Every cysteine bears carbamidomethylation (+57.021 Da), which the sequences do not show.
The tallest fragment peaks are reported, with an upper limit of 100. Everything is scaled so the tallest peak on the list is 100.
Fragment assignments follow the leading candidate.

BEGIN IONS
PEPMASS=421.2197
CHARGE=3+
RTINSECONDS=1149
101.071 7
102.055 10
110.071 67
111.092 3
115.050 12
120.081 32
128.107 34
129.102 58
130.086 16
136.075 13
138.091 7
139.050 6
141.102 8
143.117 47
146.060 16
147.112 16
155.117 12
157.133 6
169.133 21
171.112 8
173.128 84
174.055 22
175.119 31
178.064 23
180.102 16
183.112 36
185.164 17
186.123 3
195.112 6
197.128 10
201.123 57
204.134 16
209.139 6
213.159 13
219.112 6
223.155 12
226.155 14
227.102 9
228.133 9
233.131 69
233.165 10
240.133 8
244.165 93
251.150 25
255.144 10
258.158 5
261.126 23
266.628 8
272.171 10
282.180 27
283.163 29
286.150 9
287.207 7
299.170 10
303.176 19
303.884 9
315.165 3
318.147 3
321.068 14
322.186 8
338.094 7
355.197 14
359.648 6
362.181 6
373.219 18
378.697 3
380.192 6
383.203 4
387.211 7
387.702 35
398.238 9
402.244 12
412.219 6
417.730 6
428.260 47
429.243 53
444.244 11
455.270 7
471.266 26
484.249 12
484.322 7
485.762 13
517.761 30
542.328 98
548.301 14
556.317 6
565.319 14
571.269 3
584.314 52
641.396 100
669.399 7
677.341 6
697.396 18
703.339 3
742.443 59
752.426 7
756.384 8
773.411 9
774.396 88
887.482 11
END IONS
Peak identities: 147.112 is y1; 204.134 is y2; 548.301 is y5; 677.341 is y6; 774.396 is y7; 387.702 is y7(2+); 887.482 is y8; 444.244 is y8(2+); 517.761 is y9(2+); 383.203 is y10(3+); 115.050 is b2; 228.133 is b3; 129.102 is y1-18; 130.086 is y1-17; 186.123 is y2-18; 315.165 is y3-18; 756.384 is y7-18; 378.697 is y7-18(2+); 485.762 is y9-64(2+); 102.055 is imm E
Candidate peptides:
#1 GGIM[Oxidation]LPEKSQ[Deamidated]GK - 90%
Mods: oxidation on M4 and deamidation on Q10
Molecular formula: C53H92N14O19S
Theoretical neutral mass: 1260.6384 Da
Explained intensity: 18%
Taxon: Homo sapiens
Order not shown by the fragments: K8-Q10

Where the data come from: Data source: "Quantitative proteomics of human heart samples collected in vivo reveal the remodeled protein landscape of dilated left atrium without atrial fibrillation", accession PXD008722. Sample organism: Homo sapiens. Conditions of this sample: material: right atrium biopsy; clinical group: mitral valve regurgitation; fraction: 12. The enzyme used for digestion was trypsin. Acquired on Q Exactive with HCD.